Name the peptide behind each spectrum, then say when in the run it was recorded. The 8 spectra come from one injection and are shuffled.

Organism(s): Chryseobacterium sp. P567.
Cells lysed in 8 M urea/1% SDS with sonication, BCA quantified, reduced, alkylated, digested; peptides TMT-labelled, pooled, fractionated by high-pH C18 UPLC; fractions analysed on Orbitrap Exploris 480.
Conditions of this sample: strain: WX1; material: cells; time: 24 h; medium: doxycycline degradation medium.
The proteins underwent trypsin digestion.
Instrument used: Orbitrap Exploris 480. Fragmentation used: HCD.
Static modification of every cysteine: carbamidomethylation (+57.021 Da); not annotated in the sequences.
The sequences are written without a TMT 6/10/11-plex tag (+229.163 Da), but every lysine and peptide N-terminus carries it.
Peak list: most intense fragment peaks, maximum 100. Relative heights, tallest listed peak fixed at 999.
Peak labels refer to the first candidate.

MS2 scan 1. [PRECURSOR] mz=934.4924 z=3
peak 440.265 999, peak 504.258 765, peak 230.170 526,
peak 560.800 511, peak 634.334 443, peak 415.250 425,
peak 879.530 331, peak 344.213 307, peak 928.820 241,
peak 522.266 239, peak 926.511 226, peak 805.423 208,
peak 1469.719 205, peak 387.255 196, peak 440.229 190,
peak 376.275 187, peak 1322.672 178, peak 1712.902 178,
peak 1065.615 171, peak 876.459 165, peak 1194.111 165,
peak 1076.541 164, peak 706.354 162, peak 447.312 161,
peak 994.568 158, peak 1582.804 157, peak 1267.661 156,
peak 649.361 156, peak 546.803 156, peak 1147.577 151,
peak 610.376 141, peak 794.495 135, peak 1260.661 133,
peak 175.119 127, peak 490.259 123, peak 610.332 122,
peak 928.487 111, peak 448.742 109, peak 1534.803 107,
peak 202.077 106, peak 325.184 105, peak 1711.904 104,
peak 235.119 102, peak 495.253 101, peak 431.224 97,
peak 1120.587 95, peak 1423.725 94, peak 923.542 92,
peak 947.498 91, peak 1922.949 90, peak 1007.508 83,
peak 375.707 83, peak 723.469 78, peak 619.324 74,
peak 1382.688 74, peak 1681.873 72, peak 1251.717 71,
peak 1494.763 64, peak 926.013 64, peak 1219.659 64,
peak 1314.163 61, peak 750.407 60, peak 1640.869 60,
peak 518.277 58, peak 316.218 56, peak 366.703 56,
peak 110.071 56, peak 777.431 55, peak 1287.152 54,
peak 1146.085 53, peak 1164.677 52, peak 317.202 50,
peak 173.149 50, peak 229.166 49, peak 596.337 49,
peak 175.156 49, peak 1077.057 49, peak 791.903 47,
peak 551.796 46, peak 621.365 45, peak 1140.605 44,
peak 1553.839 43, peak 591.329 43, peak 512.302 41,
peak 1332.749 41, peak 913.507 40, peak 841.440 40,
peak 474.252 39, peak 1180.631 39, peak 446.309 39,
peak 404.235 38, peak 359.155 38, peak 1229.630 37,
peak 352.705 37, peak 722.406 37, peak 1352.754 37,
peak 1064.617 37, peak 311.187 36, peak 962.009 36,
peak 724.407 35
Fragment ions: y1 +R at 175.12; y4 +PYS at 522.27; y5 +K at 879.53; y5 2+ at 440.27; y7 +WD at 1180.63; y8 +S at 1267.66; y8 2+ at 634.33; y9 +D at 1382.69; y10 +S at 1469.72; y11 +I at 1582.80; y11 2+ at 791.90; y12 +V at 1681.87; y12 2+ at 841.44; y14 2+ +QL at 962.01; y16 2+ +TE at 1077.06; y18 2+ +PH at 1194.11; y19 2+ +A at 1229.63; b1 +N at 344.21; b2 +A at 415.25; b3 +P at 512.30; b4 +H at 649.36; b4 2+ at 325.18; b5 +T at 750.41; b5 2+ at 375.71; b6 2+ +E at 440.23; b7 +Q at 1007.51; b7 2+ at 504.26; b8 +L at 1120.59; b8 2+ at 560.80; b9 +V at 1219.66; b9 2+ at 610.33; b10 +I at 1332.75; b12 +SD at 1534.80; b15 +SWD at 1922.95; b16 2+ +K at 1140.61; b5-H2O 2+ at 366.70; b6-H2O 2+ at 431.22; b7-H2O 2+ at 495.25; b8-H2O 2+ at 551.80; a1 at 316.22; a2 at 387.26; a4 at 621.37; p-H2O 3+ at 928.49; p-NH3 3+ at 928.82; PH internal at 235.12; TEQ internal at 359.16; PHTEQL internal at 706.35; immonium H at 110.07; cleaved tag at 230.17
Sequence: NAPHTEQLVISDSWDKPYSR (firm, 99%)
tR = 30.7 min

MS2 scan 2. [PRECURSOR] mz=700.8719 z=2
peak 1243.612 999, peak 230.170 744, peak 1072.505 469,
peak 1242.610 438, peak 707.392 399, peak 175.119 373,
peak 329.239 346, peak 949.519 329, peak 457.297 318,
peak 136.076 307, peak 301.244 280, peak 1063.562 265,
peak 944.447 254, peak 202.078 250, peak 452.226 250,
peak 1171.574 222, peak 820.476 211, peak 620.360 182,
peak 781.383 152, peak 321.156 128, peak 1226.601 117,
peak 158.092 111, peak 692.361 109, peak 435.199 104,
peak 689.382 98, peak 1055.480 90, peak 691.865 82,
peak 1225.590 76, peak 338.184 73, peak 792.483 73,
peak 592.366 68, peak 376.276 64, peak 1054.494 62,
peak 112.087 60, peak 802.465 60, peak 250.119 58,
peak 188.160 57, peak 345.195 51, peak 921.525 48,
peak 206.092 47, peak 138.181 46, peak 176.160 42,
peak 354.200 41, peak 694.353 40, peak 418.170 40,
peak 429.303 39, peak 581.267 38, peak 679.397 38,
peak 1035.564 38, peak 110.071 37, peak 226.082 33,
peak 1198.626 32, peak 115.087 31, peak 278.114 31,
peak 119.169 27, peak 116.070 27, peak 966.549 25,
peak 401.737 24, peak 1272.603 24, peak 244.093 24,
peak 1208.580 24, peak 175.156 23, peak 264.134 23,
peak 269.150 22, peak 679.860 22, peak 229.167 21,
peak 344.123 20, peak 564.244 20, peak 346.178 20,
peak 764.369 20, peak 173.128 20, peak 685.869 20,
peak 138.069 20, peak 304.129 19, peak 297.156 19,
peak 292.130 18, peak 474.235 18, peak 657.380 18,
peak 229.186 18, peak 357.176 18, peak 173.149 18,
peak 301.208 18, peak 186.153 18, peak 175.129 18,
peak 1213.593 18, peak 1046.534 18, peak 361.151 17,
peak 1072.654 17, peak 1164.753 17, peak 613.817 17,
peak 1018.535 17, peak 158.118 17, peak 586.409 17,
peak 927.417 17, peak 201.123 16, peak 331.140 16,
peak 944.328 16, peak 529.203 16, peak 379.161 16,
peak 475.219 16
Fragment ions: y1 +R at 175.12; y2 +Y at 338.18; y3 +N at 452.23; y4 +E at 581.27; y5 +I at 694.35; y6 +S at 781.38; y7 +Y at 944.45; y8 +Q at 1072.51; b1 +V at 329.24; b2 +Q at 457.30; b3 +Y at 620.36; b4 +S at 707.39; b5 +I at 820.48; b6 +E at 949.52; b7 +N at 1063.56; y1-NH3 at 158.09; y2-NH3 at 321.16; y3-NH3 at 435.20; y4-NH3 at 564.24; y7-NH3 at 927.42; y8-H2O at 1054.49; y8-NH3 at 1055.48; b4-H2O at 689.38; b5-H2O at 802.47; b7-NH3 at 1046.53; a1 at 301.24; a2 at 429.30; a3 at 592.37; a4 at 679.40; a5 at 792.48; a6 at 921.53; a7 at 1035.56; p-H2O 2+ at 691.87; p-NH3 2+ at 692.36; SI-CO internal at 173.13; SI internal at 201.12; EN-H2O internal at 226.08; EN internal at 244.09; NY-CO internal at 250.12; QY-CO internal at 264.13; NY internal at 278.11; QY internal at 292.13; IEN internal at 357.18; QYS-H2O internal at 361.15; QYS internal at 379.16; immonium R-NH3 at 112.09; immonium Y at 136.08; cleaved tag at 230.17
Sequence: VQYSIENYR (firm, 99%)
tR = 26.9 min

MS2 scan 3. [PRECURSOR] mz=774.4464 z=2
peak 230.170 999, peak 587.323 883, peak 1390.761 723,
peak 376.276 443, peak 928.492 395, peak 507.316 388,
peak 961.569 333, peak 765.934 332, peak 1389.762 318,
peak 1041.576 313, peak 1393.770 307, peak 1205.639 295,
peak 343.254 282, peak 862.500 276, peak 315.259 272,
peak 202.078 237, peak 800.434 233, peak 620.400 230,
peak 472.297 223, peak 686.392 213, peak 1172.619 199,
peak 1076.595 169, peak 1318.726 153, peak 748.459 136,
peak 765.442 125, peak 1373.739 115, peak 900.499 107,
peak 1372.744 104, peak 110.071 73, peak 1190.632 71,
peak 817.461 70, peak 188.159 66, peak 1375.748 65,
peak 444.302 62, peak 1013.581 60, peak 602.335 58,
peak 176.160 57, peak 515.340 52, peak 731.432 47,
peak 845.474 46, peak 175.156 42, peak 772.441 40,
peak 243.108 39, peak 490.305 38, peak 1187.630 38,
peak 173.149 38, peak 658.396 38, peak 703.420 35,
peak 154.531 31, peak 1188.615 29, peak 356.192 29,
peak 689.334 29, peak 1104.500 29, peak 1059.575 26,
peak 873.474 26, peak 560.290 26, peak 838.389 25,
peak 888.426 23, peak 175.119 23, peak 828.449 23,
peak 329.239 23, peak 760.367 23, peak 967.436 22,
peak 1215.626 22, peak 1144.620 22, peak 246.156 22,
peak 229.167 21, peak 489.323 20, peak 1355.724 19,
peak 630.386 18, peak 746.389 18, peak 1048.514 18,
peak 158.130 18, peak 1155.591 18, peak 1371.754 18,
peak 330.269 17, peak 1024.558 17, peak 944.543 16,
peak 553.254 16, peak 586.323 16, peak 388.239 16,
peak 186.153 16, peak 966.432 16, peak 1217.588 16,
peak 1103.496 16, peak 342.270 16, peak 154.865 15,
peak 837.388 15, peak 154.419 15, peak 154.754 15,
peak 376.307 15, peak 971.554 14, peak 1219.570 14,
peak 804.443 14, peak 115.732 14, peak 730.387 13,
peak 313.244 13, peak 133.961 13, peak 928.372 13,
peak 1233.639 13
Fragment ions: y1 +K at 376.28; y2 +M at 507.32; y3 +L at 620.40; y4 +Q at 748.46; y5 +N at 862.50; y6 +V at 961.57; y7 +D at 1076.60; y8 +E at 1205.64; b1 +I at 343.25; b2 +E at 472.30; b3 +D at 587.32; b4 +V at 686.39; b5 +N at 800.43; b6 +Q at 928.49; b7 +L at 1041.58; b8 +M at 1172.62; y4-NH3 at 731.43; y5-NH3 at 845.47; y6-NH3 at 944.54; y7-NH3 at 1059.58; y8-H2O at 1187.63; y8-NH3 at 1188.62; b7-NH3 at 1024.56; b8-NH3 at 1155.59; a1 at 315.26; a2 at 444.30; a4 at 658.40; a5 at 772.44; a6 at 900.50; a7 at 1013.58; a8 at 1144.62; p-H2O 2+ at 765.44; p-NH3 2+ at 765.93; NQ internal at 243.11; NQL internal at 356.19; cleaved tag at 230.17
Sequence: IEDVNQLMK (firm, 99%)
tR = 34.5 min

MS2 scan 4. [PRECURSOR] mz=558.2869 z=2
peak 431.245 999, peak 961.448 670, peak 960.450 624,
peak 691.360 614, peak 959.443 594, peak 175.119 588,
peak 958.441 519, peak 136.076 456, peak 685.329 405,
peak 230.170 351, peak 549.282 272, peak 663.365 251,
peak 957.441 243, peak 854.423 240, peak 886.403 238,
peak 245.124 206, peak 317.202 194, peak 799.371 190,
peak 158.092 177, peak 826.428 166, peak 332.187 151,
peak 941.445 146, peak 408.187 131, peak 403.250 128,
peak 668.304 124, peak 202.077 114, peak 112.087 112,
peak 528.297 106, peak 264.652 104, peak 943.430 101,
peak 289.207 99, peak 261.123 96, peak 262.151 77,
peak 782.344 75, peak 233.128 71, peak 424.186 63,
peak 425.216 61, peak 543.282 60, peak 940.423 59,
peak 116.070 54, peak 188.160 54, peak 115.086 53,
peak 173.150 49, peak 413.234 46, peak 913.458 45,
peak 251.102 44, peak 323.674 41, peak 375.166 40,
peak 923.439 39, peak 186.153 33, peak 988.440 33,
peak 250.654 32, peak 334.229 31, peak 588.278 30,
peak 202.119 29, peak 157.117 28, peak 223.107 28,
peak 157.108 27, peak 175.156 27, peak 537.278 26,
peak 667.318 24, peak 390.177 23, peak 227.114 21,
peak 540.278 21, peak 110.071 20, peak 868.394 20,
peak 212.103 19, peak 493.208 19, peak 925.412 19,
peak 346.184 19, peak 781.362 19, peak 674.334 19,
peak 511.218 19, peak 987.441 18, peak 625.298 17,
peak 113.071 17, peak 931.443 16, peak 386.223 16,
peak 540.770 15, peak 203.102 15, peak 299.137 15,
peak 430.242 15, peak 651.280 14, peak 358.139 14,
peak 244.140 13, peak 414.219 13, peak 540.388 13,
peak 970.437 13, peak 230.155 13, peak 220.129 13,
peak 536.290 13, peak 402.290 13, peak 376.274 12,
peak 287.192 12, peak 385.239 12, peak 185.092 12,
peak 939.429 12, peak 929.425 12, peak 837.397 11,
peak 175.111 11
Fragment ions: y1 +R at 175.12; y2 +S at 262.15; y3 +Y at 425.22; y4 +Y at 588.28; y5 +P at 685.33; y6 +N at 799.37; b1 +S at 317.20; b2 +N at 431.25; b3 +P at 528.30; b4 +Y at 691.36; b5 +Y at 854.42; y1-H2O at 157.11; y1-NH3 at 158.09; y2-H2O at 244.14; y2-NH3 at 245.12; y3-NH3 at 408.19; y5-H2O at 667.32; y5-NH3 at 668.30; y6-H2O at 781.36; y6-NH3 at 782.34; b2-H2O at 413.23; b2-NH3 at 414.22; b4-NH3 at 674.33; b5-NH3 at 837.40; b6-H2O at 923.44; a1 at 289.21; a2 at 403.25; a4 at 663.37; a5 at 826.43; p-H2O 2+ at 549.28; NP internal at 212.10; YS-CO internal at 223.11; PY-CO internal at 233.13; YS internal at 251.10; PY internal at 261.12; NPY internal at 375.17; PYY internal at 424.19; PYYS internal at 511.22; immonium R-NH3 at 112.09; immonium Y at 136.08; cleaved tag at 230.17
Sequence: SNPYYSR (firm, 99%)
tR = 14.1 min

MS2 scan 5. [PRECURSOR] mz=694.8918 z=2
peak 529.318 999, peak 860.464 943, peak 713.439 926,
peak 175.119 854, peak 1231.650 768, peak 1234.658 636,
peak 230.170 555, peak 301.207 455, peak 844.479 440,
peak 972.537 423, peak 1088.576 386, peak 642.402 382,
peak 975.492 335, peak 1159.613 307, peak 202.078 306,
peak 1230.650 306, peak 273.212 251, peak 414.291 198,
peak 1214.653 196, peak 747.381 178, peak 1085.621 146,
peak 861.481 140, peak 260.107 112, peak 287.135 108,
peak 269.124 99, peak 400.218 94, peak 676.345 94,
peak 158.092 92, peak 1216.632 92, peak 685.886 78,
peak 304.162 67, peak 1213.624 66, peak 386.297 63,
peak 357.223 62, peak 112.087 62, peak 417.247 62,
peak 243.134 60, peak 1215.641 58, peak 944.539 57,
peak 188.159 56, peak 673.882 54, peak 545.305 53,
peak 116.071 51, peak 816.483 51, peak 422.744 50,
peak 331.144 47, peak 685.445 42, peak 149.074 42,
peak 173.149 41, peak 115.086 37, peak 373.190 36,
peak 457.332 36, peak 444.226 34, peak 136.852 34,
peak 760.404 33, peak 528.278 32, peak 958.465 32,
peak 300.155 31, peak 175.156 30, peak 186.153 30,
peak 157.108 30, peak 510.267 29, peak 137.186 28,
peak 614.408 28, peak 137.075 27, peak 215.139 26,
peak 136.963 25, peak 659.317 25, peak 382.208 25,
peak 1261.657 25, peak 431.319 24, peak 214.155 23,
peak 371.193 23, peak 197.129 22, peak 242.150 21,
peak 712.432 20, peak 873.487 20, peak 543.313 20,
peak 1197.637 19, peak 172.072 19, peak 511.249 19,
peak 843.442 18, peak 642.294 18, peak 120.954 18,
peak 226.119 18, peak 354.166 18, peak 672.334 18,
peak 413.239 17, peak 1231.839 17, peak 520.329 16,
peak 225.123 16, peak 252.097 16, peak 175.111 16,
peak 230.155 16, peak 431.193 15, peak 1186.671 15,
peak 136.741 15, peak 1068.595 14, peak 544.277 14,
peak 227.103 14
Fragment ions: y1 +R at 175.12; y2 +E at 304.16; y3 +L at 417.25; y4 +Q at 545.31; y5 +M at 676.35; y6 +A at 747.38; y7 +I at 860.46; y8 +D at 975.49; y9 +L at 1088.58; b1 +A at 301.21; b2 +L at 414.29; b3 +D at 529.32; b4 +I at 642.40; b5 +A at 713.44; b6 +M at 844.48; b7 +Q at 972.54; b8 +L at 1085.62; y1-H2O at 157.11; y1-NH3 at 158.09; y2-NH3 at 287.14; y3-NH3 at 400.22; y4-NH3 at 528.28; y5-NH3 at 659.32; y7-NH3 at 843.44; y8-NH3 at 958.47; b8-NH3 at 1068.60; b9-NH3 at 1197.64; a1 at 273.21; a2 at 386.30; a4 at 614.41; a5 at 685.45; a6 at 816.48; a7 at 944.54; p-H2O 2+ at 685.89; QL-CO internal at 214.16; LE-CO internal at 215.14; LE-H2O internal at 225.12; QL internal at 242.15; LE internal at 243.13; MQ internal at 260.11; DIA internal at 300.16; AMQ internal at 331.14; QLE internal at 371.19; MQL internal at 373.19; LDIA internal at 413.24; DIAM internal at 431.19; IAMQ internal at 444.23; immonium R-NH3 at 112.09; cleaved tag at 230.17
Sequence: ALDIAMQLER (firm, 99%)
tR = 36.9 min

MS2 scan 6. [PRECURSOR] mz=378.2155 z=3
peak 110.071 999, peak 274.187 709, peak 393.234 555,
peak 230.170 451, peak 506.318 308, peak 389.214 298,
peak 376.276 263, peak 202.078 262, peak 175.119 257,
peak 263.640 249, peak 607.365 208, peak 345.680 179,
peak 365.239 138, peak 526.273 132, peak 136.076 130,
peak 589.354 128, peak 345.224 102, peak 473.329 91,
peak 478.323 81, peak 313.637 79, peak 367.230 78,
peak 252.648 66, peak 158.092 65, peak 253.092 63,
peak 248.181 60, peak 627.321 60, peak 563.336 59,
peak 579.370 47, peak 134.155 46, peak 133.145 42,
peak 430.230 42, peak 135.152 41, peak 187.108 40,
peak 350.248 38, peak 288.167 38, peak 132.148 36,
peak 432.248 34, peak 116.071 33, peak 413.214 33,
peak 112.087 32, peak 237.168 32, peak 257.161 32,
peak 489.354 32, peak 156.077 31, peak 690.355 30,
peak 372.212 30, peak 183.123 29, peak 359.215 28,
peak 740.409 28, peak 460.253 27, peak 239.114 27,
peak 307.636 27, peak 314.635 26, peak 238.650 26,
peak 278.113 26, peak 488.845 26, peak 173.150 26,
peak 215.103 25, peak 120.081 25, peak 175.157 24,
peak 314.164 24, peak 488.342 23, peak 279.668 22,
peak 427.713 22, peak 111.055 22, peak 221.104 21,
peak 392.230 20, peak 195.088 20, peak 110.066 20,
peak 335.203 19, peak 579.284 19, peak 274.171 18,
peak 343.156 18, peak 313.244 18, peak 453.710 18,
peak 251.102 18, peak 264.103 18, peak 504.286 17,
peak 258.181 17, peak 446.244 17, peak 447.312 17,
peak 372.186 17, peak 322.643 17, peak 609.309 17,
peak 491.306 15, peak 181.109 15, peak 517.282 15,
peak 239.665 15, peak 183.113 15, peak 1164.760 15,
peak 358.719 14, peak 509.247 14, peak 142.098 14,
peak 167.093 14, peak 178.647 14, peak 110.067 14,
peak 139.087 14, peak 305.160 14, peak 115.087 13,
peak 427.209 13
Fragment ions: y1 +R at 175.12; y2 +V at 274.19; y3 +D at 389.21; y4 +H at 526.27; y4 2+ at 263.64; y5 +T at 627.32; y5 2+ at 314.16; y6 +L at 740.41; b1 +Y at 393.23; b2 +L at 506.32; b3 +T at 607.37; b5 2+ +HD at 430.23; y1-NH3 at 158.09; y2-NH3 at 257.16; y3-NH3 at 372.19; y4-NH3 at 509.25; y5-H2O at 609.31; y5-H2O 2+ at 305.16; b3-H2O at 589.35; a1 at 365.24; a2 at 478.32; a3 at 579.37; p-H2O 3+ at 372.21; DV-CO internal at 187.11; DV internal at 215.10; TH-H2O internal at 221.10; TH internal at 239.11; HD internal at 253.09; immonium H at 110.07; immonium R-NH3 at 112.09; immonium Y at 136.08; cleaved tag at 230.17
Sequence: YLTHDVR (firm, 99%)
tR = 15.4 min

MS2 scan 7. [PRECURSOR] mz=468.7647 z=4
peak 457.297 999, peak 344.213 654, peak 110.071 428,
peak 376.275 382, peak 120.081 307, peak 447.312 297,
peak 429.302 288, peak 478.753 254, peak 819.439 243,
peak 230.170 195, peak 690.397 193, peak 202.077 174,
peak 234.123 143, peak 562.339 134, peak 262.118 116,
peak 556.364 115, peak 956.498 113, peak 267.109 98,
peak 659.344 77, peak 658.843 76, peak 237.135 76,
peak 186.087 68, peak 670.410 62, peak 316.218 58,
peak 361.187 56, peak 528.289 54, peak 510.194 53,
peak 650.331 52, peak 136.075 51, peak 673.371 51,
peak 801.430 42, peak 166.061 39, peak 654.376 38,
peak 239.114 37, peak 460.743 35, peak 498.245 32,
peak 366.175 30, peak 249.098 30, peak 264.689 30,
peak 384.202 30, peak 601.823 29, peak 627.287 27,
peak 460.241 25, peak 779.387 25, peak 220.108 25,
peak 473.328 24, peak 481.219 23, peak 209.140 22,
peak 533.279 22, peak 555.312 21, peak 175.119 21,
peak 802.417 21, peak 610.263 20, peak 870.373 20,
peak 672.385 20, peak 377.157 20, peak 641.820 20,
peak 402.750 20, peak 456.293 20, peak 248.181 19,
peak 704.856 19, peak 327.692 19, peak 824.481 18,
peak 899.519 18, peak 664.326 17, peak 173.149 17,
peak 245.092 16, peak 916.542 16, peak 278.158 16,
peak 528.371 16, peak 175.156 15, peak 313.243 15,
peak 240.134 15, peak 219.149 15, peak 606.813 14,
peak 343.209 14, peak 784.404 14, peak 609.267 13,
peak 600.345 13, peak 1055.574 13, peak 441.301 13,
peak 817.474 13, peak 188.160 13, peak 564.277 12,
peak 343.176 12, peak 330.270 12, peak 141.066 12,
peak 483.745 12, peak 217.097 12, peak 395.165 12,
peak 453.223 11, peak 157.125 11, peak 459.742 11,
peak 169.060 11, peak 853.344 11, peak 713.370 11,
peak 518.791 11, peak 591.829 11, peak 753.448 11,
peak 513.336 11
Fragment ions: y1 +K at 376.28; y2 +A at 447.31; y3 +D at 562.34; y4 +Q at 690.40; y5 +E at 819.44; y6 +H at 956.50; y6 2+ at 478.75; y7 +V at 1055.57; y7 2+ at 528.29; y8 2+ +F at 601.82; y9 2+ +N at 658.84; b1 +N at 344.21; b2 +I at 457.30; b3 +V at 556.36; b4 +N at 670.41; b5 +F at 817.47; b6 +V at 916.54; b8 2+ +HE at 591.83; b10 2+ +QD at 713.37; y4-H2O at 672.39; y4-NH3 at 673.37; y5-H2O at 801.43; y5-NH3 at 802.42; y9-NH3 2+ at 650.33; b6-NH3 at 899.52; b7-NH3 2+ at 518.79; b10-NH3 2+ at 704.86; a1 at 316.22; a2 at 429.30; a3 at 528.37; VH-CO internal at 209.14; NF-CO internal at 234.12; VH internal at 237.14; HE-CO internal at 239.11; HE-H2O internal at 249.10; NF internal at 262.12; HE internal at 267.11; VNF internal at 361.19; VHE internal at 366.18; HEQ-H2O internal at 377.16; FVH internal at 384.20; HEQ internal at 395.17; NFVH internal at 498.25; HEQD internal at 510.19; immonium H at 110.07; immonium F at 120.08; cleaved tag at 230.17; y9 2+ 13C at 659.34
Sequence: NIVNFVHEQDAK (firm, 99%)
tR = 31.1 min

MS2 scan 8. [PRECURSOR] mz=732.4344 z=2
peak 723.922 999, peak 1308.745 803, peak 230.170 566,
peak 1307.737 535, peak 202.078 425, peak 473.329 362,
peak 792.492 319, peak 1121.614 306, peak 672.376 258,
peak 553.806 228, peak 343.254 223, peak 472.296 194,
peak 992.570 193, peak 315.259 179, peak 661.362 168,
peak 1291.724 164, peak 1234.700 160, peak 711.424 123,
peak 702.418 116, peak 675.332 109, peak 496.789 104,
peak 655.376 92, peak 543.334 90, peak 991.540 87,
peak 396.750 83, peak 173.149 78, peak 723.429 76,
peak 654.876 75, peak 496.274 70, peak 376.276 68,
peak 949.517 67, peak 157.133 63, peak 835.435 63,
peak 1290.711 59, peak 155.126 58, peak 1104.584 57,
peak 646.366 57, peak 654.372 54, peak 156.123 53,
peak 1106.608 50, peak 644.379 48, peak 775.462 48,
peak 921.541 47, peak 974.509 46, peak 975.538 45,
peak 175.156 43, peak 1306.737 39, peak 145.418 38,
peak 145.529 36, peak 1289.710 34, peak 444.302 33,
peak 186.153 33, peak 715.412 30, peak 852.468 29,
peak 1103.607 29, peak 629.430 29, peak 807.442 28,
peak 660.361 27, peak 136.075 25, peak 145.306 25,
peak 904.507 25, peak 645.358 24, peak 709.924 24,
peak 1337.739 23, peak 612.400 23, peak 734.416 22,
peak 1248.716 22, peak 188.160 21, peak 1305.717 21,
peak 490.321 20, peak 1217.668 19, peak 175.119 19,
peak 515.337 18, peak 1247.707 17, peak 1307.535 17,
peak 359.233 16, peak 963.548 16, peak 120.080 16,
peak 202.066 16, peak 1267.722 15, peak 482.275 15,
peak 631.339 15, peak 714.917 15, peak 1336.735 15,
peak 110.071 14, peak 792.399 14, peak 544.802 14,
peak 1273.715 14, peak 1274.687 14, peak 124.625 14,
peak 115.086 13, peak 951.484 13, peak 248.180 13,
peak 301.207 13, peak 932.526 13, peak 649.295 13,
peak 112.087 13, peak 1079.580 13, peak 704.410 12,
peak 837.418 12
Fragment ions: y1 +K at 376.28; y2 +P at 473.33; y3 +R at 629.43; y4 +Y at 792.49; y4 2+ at 396.75; y5 +E at 921.54; y6 +A at 992.57; y6 2+ at 496.79; y7 +E at 1121.61; b1 +I at 343.25; b2 +E at 472.30; b3 +A at 543.33; b4 +E at 672.38; b5 +Y at 835.44; b6 +R at 991.54; b6 2+ at 496.27; b7 2+ +P at 544.80; y3-NH3 at 612.40; y4-NH3 at 775.46; y5-NH3 at 904.51; y6-NH3 at 975.54; y7-H2O at 1103.61; y7-NH3 at 1104.58; b4-H2O at 654.37; b6-NH3 at 974.51; a1 at 315.26; a2 at 444.30; a3 at 515.34; a4 at 644.38; a5 at 807.44; a6 at 963.55; p-H2O 2+ at 723.43; p-NH3 2+ at 723.92; immonium R-NH3 at 112.09; immonium Y at 136.08; cleaved tag at 230.17
Sequence: IEAEYRPK (firm, 99%)
tR = 21.1 min